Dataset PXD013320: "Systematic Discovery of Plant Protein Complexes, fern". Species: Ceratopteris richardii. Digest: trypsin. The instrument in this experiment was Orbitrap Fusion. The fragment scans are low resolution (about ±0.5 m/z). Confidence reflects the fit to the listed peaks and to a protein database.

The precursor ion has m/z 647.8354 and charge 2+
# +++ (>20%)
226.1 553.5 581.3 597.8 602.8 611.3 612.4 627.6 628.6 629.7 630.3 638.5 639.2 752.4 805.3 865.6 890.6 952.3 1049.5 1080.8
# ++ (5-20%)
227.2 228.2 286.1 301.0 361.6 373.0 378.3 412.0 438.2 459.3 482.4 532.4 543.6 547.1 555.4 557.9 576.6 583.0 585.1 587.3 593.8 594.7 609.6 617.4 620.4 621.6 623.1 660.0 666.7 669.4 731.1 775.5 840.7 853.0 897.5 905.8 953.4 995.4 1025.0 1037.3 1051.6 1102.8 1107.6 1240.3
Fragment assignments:
b2-H2O: 226.1
y5: 532.4
parent-H2O(2+): 639.2
y7: 752.4
y8: 865.6
y9: 952.3
y9+i: 953.4
b10: 1049.5
y10: 1051.6
Interpretation: DKVSIYGNGDVK
Estimated probability: 0.99
Formula: C56H91N15O20
Theoretical neutral mass: 1293.6565 Da
Error: -0.2 ppm
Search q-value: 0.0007
Observed mass: 1293.656 Da